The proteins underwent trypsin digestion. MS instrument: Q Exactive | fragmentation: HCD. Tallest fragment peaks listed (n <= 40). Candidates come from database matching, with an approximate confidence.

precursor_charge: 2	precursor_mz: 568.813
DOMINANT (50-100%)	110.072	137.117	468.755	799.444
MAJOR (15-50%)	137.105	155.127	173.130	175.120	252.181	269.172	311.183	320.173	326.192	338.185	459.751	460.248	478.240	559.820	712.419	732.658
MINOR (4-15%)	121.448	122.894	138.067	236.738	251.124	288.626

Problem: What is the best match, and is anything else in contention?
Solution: {"SLHSATTIGNK(+8.01)": "99%"}

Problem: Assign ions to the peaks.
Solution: 155.127 [y1], 269.172 [y2], 326.192 [y3], 712.419 [y7], 799.444 [y8], 468.755 [y9^2+], 338.185 [b3], 137.117 [y1-H2O], 459.751 [y9-H2O^2+], 460.248 [y9-NH3^2+], 320.173 [b3-H2O], 478.240 [b5-H2O], 173.130 [a2], 110.072 [Imm-H]

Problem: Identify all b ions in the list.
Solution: b3.